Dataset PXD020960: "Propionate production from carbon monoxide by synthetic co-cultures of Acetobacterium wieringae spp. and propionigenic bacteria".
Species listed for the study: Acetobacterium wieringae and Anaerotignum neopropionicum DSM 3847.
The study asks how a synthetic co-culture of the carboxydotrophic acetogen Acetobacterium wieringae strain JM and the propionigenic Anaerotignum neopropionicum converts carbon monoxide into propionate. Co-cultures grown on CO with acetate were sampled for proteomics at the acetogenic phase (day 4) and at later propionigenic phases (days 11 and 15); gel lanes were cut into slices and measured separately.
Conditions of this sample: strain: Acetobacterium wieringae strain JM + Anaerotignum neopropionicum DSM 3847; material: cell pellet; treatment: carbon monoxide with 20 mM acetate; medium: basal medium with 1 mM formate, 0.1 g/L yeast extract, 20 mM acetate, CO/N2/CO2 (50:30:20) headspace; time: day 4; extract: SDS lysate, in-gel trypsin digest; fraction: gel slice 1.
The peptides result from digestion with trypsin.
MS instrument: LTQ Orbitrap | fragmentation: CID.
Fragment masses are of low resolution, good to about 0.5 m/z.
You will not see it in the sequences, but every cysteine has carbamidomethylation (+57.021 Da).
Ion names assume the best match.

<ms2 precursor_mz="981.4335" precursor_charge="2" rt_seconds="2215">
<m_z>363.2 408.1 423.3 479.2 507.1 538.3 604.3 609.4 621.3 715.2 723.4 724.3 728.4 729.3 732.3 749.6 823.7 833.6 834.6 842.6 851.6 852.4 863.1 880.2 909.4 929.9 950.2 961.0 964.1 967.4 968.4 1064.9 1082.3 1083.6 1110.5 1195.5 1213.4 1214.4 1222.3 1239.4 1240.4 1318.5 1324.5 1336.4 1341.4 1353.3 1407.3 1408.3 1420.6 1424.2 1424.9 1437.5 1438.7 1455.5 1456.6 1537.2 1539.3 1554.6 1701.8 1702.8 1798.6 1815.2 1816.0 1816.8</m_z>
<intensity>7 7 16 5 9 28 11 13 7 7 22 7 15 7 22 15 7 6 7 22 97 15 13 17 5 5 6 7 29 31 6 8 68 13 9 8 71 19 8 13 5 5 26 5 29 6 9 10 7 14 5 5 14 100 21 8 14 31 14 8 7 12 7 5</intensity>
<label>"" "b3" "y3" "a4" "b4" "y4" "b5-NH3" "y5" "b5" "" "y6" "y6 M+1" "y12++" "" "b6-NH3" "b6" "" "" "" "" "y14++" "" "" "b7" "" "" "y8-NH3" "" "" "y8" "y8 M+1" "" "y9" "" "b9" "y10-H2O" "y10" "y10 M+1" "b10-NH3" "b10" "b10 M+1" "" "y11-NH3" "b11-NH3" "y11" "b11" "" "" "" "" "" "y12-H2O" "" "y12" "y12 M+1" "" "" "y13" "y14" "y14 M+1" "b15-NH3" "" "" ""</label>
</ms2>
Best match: FIFVNQMDDENADFEK
ID confidence: secure
PTMs: none
Theoretical neutral mass: 1960.8513 Da
Error: +0.6 ppm
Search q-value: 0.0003
Protein: Elongation factor G (fusA_1, A0A136WF04)